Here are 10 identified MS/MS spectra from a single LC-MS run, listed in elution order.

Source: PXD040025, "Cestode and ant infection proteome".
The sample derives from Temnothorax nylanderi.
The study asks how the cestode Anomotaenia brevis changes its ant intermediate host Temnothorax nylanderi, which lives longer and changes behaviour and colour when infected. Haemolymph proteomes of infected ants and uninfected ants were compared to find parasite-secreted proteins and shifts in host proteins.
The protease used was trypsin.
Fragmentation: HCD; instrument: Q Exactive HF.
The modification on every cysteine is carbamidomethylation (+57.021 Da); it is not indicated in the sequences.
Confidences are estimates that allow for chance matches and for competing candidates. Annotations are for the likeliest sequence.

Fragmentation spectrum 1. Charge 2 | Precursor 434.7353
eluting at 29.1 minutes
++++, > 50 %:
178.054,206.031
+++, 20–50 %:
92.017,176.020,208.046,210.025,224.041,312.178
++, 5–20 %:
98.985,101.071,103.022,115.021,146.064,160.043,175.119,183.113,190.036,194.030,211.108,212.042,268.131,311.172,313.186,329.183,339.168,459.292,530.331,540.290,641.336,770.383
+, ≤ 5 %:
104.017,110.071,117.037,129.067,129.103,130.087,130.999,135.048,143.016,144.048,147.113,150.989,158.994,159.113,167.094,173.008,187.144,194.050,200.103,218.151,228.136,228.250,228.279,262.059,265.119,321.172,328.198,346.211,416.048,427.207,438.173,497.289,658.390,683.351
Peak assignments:
y2: 312.178
y5: 641.336
a1: 101.071
b3: 329.183
b3-H2O: 311.172
y4: 540.290
b2-NH3: 211.108
y3: 427.207
y5^2: 321.172
imm. H: 110.071
b2: 228.136
Interpretation: QVTIDRH
Confidence: fairly high
Next best: none
Mods: none
Chemical formula: C36H61N13O12
Measured neutral mass: 867.456 Da

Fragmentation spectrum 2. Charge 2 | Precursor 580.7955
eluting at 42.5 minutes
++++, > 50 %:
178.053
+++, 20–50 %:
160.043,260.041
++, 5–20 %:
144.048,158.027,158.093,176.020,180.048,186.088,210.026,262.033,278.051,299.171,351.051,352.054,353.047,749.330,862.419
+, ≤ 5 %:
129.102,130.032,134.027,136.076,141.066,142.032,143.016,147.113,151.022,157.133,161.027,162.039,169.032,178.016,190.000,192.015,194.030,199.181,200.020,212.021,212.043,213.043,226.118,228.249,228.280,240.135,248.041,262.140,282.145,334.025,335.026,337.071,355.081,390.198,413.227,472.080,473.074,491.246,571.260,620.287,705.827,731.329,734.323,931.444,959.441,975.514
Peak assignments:
b2: 186.088
a2: 158.093
y8: 862.419
b3: 299.171
y7: 749.330
y5: 491.246
y1-H2O: 129.102
y6: 620.287
y4: 390.198
y2: 262.140
b3-NH3: 282.145
y1: 147.113
Interpretation: NAILEETGADK
Confidence: fairly high
Next best: none
Mods: none
Chemical formula: C48H81N13O20
Measured neutral mass: 1159.576 Da

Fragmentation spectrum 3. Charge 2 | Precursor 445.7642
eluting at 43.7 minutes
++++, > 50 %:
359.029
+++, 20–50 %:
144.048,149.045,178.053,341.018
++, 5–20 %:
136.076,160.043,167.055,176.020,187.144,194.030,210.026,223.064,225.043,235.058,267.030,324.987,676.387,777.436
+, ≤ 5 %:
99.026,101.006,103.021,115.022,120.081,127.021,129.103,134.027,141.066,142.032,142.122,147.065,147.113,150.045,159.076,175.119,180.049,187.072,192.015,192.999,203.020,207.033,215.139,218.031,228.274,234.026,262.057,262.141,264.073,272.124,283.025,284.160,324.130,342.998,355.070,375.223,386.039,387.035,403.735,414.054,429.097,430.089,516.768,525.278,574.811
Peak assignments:
y7: 777.436
y6: 676.387
a2: 187.144
y2: 262.141
y3: 375.223
b3-H2O: 284.160
b2: 215.139
y1-H2O: 129.103
y1: 147.113
Interpretation: ITSTLIDK
Confidence: fairly high
Next best: none
Mods: none
Chemical formula: C39H71N9O14
Measured neutral mass: 889.514 Da

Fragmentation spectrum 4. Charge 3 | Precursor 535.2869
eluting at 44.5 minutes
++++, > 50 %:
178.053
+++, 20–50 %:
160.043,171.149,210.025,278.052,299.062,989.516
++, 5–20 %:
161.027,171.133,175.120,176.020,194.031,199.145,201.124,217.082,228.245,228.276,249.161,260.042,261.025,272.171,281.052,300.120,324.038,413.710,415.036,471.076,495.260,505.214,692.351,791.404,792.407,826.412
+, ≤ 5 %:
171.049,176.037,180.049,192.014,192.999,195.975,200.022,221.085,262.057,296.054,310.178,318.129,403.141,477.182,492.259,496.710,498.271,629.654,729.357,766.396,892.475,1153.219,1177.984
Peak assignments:
y9: 989.516
a2: 171.149
y1: 175.120
y9^2: 495.260
y7: 791.404
y2: 272.171
b2: 199.145
y6: 692.351
y4: 498.271
y8: 892.475
b3-H2O: 310.178
Interpretation: VVESTVPTVGHPEPR
Confidence: high
Next best: none
Mods: none
Chemical formula: C70H114N20O23
Measured neutral mass: 1602.839 Da

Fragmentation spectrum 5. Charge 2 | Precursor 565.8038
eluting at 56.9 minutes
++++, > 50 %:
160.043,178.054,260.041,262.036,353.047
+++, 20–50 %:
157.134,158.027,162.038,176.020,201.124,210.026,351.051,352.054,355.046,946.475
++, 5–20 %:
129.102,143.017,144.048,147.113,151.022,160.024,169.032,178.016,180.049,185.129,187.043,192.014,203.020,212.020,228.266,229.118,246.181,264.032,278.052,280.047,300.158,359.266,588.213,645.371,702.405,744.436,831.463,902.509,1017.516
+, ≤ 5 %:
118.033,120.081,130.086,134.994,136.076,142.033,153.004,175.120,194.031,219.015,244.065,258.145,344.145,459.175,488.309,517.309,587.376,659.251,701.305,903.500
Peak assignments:
a2: 157.134
y8: 946.475
y9: 1017.516
b2: 185.129
y1-H2O: 129.102
y1: 147.113
b3: 300.158
y3: 359.266
y6: 702.405
y2: 246.181
y4: 488.309
y5: 587.376
y1-NH3: 130.086
Interpretation: LADEDVEIVK
Confidence: fairly high
Next best: none
Mods: none
Chemical formula: C49H83N11O19
Measured neutral mass: 1129.593 Da

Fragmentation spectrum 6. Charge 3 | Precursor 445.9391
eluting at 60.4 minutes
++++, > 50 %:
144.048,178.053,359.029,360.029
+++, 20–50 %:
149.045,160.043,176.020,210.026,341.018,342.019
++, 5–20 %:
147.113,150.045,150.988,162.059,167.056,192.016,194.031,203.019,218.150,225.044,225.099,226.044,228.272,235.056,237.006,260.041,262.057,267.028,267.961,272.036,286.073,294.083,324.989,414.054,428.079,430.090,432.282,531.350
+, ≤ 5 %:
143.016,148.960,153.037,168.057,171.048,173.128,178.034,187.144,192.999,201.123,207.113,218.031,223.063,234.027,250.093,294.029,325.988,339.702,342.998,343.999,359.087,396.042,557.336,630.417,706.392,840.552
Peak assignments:
y2: 218.150
y1: 147.113
y4: 432.282
y5: 531.350
b7: 706.392
y8: 840.552
y2-NH3: 201.123
y6: 630.417
Interpretation: IASHSPLVVTIAK
Confidence: fairly high
Next best: none
Mods: none
Chemical formula: C61H106N16O17
Measured neutral mass: 1334.795 Da

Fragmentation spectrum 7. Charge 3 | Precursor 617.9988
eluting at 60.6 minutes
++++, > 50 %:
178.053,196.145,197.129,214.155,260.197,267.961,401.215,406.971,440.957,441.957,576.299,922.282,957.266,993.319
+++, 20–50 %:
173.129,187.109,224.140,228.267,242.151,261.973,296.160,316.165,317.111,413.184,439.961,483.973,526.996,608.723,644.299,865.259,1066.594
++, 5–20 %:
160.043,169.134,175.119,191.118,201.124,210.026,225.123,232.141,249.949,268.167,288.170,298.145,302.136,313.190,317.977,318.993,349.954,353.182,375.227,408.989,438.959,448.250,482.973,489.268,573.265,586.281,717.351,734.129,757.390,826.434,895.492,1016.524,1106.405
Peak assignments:
y3: 401.215
a2: 173.129
y6: 644.299
y10: 1066.594
y5: 573.265
y7: 757.390
y1: 175.119
b2: 201.124
y16^2: 826.434
Interpretation: SLPSSGEKPVLIAGDPER
Confidence: fairly high
Next best: none
Mods: none
Chemical formula: C80H134N22O28
Measured neutral mass: 1850.975 Da

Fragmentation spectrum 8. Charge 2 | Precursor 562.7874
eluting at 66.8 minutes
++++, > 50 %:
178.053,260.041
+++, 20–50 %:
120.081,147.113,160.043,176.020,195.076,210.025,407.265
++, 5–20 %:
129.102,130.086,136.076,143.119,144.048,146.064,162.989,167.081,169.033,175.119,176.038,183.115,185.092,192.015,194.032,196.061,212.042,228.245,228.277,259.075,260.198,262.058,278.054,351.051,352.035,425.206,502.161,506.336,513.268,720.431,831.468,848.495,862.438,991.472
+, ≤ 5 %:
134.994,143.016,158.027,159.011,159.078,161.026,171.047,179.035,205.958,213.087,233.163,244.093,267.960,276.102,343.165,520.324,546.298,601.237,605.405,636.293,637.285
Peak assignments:
imm. F: 120.081
y3: 407.265
y1: 147.113
y1-H2O: 129.102
y1-NH3: 130.086
y2: 260.198
b2-H2O: 259.075
b4-H2O: 502.161
y7-NH3: 831.468
y6: 720.431
y4: 506.336
y7: 848.495
y5: 605.405
b2-CH4SO: 213.087
int. QDV: 343.165
Interpretation: EM(+15.99)QDVVFLK
Confidence: high
Next best: none
Mods: oxidation on M2
Chemical formula: C50H81N11O16S
Measured neutral mass: 1123.560 Da

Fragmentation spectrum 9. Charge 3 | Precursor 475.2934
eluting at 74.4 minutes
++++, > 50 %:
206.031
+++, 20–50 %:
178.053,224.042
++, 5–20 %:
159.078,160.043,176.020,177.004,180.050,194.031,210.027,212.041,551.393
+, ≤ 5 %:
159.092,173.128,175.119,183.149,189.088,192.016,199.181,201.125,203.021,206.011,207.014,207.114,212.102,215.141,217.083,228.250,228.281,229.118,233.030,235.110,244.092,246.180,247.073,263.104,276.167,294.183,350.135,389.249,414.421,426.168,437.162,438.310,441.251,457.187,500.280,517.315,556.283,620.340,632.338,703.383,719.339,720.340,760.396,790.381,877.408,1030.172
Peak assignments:
b5: 551.393
y1: 175.119
y7: 760.396
y5: 632.338
y3: 389.249
y4-NH3: 500.280
b4: 438.310
y4: 517.315
y2: 276.167
Interpretation: KPLVILGADQLTR
Confidence: fairly high
Next best: none
Mods: none
Chemical formula: C64H114N18O18
Measured neutral mass: 1422.858 Da
Probably co-isolated: ASAYDFFK [z=2] - b2 159.078, y2 294.183, y3 441.251, y5 719.339, y6 790.381, y7 877.408

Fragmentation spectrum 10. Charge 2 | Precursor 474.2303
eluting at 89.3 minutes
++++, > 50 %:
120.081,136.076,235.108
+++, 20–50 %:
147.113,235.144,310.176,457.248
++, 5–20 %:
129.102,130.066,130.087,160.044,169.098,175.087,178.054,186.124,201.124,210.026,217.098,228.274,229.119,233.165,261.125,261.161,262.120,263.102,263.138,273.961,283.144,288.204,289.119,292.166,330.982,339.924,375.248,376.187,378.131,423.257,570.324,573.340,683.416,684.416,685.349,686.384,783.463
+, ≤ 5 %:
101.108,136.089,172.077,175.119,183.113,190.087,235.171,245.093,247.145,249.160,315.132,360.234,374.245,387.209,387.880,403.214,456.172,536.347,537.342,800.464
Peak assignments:
a2: 235.108
imm. Y: 136.076
imm. F: 120.081
y2: 310.176
y1: 147.113
y3: 457.248
int. IF: 261.161
y1-H2O: 129.102
y5: 685.349
int. DI: 229.119
y1-NH3: 130.087
y4: 570.324
int. DI-CO: 201.124
int. FDI: 376.187
b2: 263.102
int. IF-CO: 233.165
b3: 378.131
y2-H2O: 292.166
b2-H2O: 245.093
imm. K: 101.108
Interpretation: DFDIFYK
Confidence: high
Next best: none
Mods: none
Chemical formula: C47H62N8O13
Measured neutral mass: 946.446 Da